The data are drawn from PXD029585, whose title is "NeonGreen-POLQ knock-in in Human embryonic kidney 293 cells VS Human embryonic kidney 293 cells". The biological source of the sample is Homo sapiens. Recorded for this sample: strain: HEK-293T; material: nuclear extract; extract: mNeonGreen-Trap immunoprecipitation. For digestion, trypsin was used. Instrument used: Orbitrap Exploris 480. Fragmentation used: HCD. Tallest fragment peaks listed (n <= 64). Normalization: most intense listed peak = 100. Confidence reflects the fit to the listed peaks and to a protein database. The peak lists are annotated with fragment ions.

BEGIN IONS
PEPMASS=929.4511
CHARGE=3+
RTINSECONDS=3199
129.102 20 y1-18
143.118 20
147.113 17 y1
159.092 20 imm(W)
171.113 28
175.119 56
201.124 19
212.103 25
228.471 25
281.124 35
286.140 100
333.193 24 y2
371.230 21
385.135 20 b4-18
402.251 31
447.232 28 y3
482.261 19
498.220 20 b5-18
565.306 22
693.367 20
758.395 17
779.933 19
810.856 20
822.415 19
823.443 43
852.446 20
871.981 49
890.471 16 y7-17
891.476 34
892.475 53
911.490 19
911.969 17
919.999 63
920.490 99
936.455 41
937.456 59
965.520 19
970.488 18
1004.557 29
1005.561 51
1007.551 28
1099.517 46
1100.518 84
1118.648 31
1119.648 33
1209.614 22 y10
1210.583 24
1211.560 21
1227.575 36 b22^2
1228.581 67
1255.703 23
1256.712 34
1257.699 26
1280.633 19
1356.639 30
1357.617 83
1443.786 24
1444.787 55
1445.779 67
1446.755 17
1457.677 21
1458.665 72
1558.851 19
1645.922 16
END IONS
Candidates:
  ESEGLQEQKENPHATSNSIFINWK - tentative, 60%
  anything else - tentative, 40%
Observed mass: 2785.331 Da
Likely co-fragmented peptide: VADLTEQYNEQYGAVR, 2+, precursor 928.45. Ions: 171.113: b2; 175.119: y1; 286.140: b3; 565.306: y5; 693.367: y6; 936.455: y8; 1099.517: y9